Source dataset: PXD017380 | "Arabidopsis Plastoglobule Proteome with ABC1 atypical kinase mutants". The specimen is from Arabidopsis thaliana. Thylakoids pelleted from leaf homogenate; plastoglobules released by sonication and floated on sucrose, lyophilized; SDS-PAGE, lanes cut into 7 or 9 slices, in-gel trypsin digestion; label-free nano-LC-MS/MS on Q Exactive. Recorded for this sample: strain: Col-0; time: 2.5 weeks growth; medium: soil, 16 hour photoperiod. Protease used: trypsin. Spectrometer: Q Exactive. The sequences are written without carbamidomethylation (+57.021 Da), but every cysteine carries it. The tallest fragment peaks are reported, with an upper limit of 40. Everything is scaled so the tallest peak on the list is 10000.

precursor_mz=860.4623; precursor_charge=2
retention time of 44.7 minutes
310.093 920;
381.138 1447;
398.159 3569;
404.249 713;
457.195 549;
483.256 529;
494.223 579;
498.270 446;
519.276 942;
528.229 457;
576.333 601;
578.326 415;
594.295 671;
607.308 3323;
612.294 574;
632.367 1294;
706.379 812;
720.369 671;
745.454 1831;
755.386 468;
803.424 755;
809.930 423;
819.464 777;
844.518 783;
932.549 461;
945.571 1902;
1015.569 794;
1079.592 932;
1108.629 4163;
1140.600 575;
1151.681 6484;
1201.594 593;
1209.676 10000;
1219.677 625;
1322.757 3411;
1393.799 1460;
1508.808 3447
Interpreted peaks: 404.249 y4, 519.276 y5 +D, 632.367 y6 +I, 745.454 y7 +L, 844.518 y8 +V, 945.571 y9 +T, 1108.629 y10 +Y, 1209.676 y11 +T, 1322.757 y12 +I, 1393.799 y13 +A, 1508.808 y14 +D, 612.294 b6, 381.138 b4-17, 494.223 b5-17, 594.295 b6-18
Best hit: NPDAITYTVLIDSLGK, 99%
Theoretical neutral mass: 1718.9091 Da | Precursor mass error: +0.6 ppm | Intensity explained: 57% | Bonds covered: 11 of 15 | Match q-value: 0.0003 | Precursor neutral mass: 1718.910 Da